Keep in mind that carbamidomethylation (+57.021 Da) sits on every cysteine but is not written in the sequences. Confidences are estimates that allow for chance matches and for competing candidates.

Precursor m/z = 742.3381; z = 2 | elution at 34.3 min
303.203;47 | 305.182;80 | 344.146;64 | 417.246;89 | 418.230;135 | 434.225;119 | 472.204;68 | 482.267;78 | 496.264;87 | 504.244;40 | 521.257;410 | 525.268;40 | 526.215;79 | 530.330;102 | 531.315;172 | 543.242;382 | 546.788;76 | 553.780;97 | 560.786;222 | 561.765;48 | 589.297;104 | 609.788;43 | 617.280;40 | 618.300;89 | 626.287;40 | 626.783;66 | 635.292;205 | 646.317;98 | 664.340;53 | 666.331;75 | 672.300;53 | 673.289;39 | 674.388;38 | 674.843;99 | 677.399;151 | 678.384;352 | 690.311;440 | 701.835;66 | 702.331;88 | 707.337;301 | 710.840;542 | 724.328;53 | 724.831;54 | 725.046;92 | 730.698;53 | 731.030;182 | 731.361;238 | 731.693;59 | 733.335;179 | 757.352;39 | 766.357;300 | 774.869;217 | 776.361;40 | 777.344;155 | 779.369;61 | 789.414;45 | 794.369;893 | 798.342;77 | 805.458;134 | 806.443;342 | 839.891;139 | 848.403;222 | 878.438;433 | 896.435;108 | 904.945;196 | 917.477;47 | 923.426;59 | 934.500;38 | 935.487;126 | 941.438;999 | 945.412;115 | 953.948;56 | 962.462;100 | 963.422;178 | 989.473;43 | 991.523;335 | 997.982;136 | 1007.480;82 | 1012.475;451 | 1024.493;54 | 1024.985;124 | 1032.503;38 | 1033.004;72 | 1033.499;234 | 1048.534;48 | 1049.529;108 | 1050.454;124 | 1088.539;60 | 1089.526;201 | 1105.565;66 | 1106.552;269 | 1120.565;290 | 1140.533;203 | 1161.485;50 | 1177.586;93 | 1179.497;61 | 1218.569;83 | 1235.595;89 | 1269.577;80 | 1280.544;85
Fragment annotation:
ion	m/z
y3+	305.182
y4+	434.225
y5+	521.257
y6+	707.337
y7+	794.369
y8+	941.438
y9+	1012.475
y10+	1140.533
y11+	1269.577
y11++	635.292
b3+	344.146
b4+	472.204
b5+	543.242
b6+	690.311
b7+	777.344
b8+	963.422
b9+	1050.454
b10+	1179.497
b11+	1280.544
y7-H2O+	776.361
y8-H2O+	923.426
y10-H2O++	561.765
y11-H2O++	626.287
y11-NH3++	626.783
b5-NH3+	526.215
b6-H2O+	672.300
b6-NH3+	673.289
b8-H2O+	945.412
b10-H2O+	1161.485
precursor-H2O++	733.335
Match: DVEQAFSWSETGK (99%)
Molecular formula: C65H94N16O24
Error: -0.7 ppm
Share of listed intensity explained: 41%
Bonds covered: 10 of 12
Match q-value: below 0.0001

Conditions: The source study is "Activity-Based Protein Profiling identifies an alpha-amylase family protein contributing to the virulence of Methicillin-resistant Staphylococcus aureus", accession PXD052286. Taxon: Staphylococcus aureus. The sample: strain: USA300 JE2; material: cells; medium: tryptic soy agar with 100 mM MgCl2; time: 24 h growth; extract: streptavidin enrichment of probe-labelled proteins. Protease used: trypsin. Fragment spectra were generated by CID and measured on LTQ Orbitrap.